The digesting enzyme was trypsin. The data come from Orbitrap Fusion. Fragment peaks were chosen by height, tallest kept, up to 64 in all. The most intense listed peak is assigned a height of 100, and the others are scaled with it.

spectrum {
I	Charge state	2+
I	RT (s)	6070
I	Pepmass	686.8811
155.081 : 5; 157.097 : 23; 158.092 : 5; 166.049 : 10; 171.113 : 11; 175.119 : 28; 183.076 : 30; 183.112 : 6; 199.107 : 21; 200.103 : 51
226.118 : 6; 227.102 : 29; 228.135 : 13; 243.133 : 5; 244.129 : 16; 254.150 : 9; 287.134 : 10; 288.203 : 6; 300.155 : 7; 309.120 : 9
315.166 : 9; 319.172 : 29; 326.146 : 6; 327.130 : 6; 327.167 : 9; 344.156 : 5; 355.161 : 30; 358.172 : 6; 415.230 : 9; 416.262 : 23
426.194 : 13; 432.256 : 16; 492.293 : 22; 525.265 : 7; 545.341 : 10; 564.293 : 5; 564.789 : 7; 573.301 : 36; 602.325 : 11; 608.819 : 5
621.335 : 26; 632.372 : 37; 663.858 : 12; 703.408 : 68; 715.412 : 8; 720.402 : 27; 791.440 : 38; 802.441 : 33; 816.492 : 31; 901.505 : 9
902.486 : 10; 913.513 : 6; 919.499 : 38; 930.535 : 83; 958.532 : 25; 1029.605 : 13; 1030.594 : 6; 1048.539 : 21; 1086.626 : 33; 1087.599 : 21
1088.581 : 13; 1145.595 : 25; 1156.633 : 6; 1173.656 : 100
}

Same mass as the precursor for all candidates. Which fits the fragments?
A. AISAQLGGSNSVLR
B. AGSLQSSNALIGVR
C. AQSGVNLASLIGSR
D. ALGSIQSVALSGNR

Option C.

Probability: 99%
What each peak is: y12+ 1173.656; y9+ 930.535; y7+ 703.408; b2+ 200.103; y6+ 632.372; y11+ 1086.626; y8+ 816.492; b2-NH3+ 183.076; y3+ 319.172; y1+ 175.119; y4+ 432.256; int. SGV 244.129; y10+ 1029.605; b5-NH3+ 426.194; int. IG 171.113; b3+ 287.134; y5+ 545.341; y4-NH3+ 415.230; y9-NH3+ 913.513; int. SGVN 358.172; y12-NH3+ 1156.633; int. SGV-H2O 226.118; b4-NH3+ 327.130; b4-H2O+ 326.146; y1-NH3+ 158.092; b4+ 344.156
Further peaks fit a co-eluting peptide: VGAPEQAVEGFLR (2+), giving b2+ 157.097; b3+ 228.135; y2+ 288.203; y4+ 492.293; y5+ 621.335; y6+ 720.402; y7+ 791.440; y8+ 919.499; y9+ 1048.539; y10+ 1145.595